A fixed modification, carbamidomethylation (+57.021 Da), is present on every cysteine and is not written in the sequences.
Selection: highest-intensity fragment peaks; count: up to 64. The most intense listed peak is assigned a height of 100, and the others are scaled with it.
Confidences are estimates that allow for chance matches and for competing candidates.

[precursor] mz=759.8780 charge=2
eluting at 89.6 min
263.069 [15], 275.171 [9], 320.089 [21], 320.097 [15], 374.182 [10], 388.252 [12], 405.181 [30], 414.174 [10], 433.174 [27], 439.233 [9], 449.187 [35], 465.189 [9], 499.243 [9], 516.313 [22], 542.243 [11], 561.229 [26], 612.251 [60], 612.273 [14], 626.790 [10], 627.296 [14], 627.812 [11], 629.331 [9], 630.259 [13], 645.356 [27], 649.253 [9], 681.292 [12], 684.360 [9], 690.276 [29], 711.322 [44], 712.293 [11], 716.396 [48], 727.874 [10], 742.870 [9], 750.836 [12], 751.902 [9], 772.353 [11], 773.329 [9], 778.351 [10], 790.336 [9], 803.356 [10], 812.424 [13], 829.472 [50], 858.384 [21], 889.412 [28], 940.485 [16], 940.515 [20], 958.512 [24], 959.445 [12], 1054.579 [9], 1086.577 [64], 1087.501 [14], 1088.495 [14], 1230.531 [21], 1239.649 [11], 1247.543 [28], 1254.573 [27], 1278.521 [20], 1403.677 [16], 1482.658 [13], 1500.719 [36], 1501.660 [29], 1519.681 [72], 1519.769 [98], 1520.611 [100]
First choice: DM[Oxidation]GIQELAEQLQK
Confidence: 0.99
Runners-up: -
Error: +1.2 ppm; Matched intensity: 32%; Bond coverage: 10 of 12; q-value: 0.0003; From protein: Apoptosis-associated speck-like protein containing a CARD (Pycard, Q8CHK8); Organism: Rattus norvegicus
Fragment assignments:
263.069 [15] = b2, 275.171 [9] = y2, 320.089 [21] = b3, 320.097 [15] = unassigned, 374.182 [10] = unassigned, 388.252 [12] = y3, 405.181 [30] = a4, 414.174 [10] = unassigned, 433.174 [27] = b4, 439.233 [9] = unassigned, 449.187 [35] = unassigned, 465.189 [9] = unassigned, 499.243 [9] = unassigned, 516.313 [22] = y4, 542.243 [11] = unassigned, 561.229 [26] = b5, 612.251 [60] = unassigned, 612.273 [14] = unassigned, 626.790 [10] = unassigned, 627.296 [14] = unassigned, 627.812 [11] = unassigned, 629.331 [9] = unassigned, 630.259 [13] = unassigned, 645.356 [27] = y5, 649.253 [9] = unassigned, 681.292 [12] = unassigned, 684.360 [9] = unassigned, 690.276 [29] = b6, 711.322 [44] = unassigned, 712.293 [11] = unassigned, 716.396 [48] = y6, 727.874 [10] = parent-64^2, 742.870 [9] = unassigned, 750.836 [12] = unassigned, 751.902 [9] = unassigned, 772.353 [11] = unassigned, 773.329 [9] = unassigned, 778.351 [10] = unassigned, 790.336 [9] = unassigned, 803.356 [10] = b7, 812.424 [13] = unassigned, 829.472 [50] = y7, 858.384 [21] = unassigned, 889.412 [28] = unassigned, 940.485 [16] = unassigned, 940.515 [20] = y8-18, 958.512 [24] = y8, 959.445 [12] = unassigned, 1054.579 [9] = unassigned, 1086.577 [64] = y9, 1087.501 [14] = unassigned, 1088.495 [14] = unassigned, 1230.531 [21] = unassigned, 1239.649 [11] = y11-17, 1247.543 [28] = unassigned, 1254.573 [27] = unassigned, 1278.521 [20] = unassigned, 1403.677 [16] = unassigned, 1482.658 [13] = unassigned, 1500.719 [36] = unassigned, 1501.660 [29] = unassigned, 1519.681 [72] = unassigned, 1519.769 [98] = unassigned, 1520.611 [100] = unassigned

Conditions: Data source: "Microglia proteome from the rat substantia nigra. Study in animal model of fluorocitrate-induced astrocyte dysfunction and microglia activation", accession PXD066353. The analysed material came from Rattus norvegicus. Sample details: material: microglia sorted from substantia nigra; extract: tryptic peptides (SP3). Digestion protease: trypsin. The measurements were made on timsTOF Pro 2.